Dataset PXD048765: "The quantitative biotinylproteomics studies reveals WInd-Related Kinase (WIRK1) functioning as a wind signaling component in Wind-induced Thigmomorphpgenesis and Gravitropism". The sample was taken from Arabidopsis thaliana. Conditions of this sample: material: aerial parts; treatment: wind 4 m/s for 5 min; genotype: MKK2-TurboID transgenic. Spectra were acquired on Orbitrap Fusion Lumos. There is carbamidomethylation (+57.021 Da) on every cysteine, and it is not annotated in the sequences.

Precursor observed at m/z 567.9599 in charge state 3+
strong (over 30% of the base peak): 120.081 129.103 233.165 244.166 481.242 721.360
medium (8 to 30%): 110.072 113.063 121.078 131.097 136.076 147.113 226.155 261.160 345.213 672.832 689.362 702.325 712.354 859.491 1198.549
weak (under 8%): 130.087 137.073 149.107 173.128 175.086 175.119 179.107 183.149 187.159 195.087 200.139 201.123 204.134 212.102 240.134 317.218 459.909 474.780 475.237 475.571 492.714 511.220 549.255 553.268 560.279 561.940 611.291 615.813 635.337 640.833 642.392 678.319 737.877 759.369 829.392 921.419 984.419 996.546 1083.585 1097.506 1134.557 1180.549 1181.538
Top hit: FLPNM(ox)SHGGSSLITPK (0.99)
Modifications: oxidation on M5
Molecular formula: C75H120N20O23S
Theoretical neutral mass: 1700.8556 Da
Mass error: +1.3 ppm
Intensity explained: 67%
Bonds covered: 9 of 15
Measured neutral mass: 1700.858 Da
Residues the ladder does not order: F1-L2, G8-I13
Ions assigned:
imm(H) 110.072
imm(F) 120.081
y1-18 129.103
y1-17 130.087
y1 147.113
int(SL-28) 173.128
int(HG) 195.087
int(SL) 201.123
int(PN) 212.102
y2-18 226.155
a2 233.165
y2 244.166
b2 261.160
y3 345.213
y14(3+) 481.242
y12(2+) 615.813
y13-64(2+) 640.833
y13(2+) 672.832
y14-64(2+) 689.362
y14-18(2+) 712.354
y14(2+) 721.360
y9 859.491
y10 996.546
y11 1083.585